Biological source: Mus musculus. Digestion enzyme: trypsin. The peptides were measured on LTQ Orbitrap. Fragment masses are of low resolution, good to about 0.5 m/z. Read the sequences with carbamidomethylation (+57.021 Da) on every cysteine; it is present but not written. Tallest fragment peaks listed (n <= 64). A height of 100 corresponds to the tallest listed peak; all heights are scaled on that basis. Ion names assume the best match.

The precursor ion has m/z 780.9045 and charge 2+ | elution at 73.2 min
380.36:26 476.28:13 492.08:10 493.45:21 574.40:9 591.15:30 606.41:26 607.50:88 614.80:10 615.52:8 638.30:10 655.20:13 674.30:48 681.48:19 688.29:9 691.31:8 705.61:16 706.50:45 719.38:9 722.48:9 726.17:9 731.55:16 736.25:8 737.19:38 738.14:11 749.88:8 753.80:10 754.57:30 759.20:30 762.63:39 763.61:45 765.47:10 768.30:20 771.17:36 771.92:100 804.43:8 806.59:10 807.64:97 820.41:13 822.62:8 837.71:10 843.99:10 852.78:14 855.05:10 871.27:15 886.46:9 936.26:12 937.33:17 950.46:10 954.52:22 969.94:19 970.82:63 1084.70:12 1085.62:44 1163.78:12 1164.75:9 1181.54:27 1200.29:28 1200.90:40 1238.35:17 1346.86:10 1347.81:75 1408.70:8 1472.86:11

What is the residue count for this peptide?
Number of residues: 14.

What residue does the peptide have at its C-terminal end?
Lysine, symbol K.

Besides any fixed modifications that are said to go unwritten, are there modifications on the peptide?
Yes, the peptide bears a heavy SILAC label on K14.

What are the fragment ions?
mz,ion
380.36,y4
493.45,y5
607.50,y6
706.50,y7
807.64,y8
970.82,y9
1085.62,y10
1200.90,y11
1347.81,y12
674.30,y12^2+
731.55,y13^2+
476.28,b4
591.15,b5
754.57,b6
954.52,b8
1181.54,b10
1408.70,b13
574.40,b5-NH3
736.25,b6-H2O
1163.78,b10-H2O
771.92,prec-H2O^2+
1164.75,b10-H2O iso1

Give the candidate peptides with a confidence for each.
VNFDDYTVNLGGLK(+6.02)
Posterior probability: 99%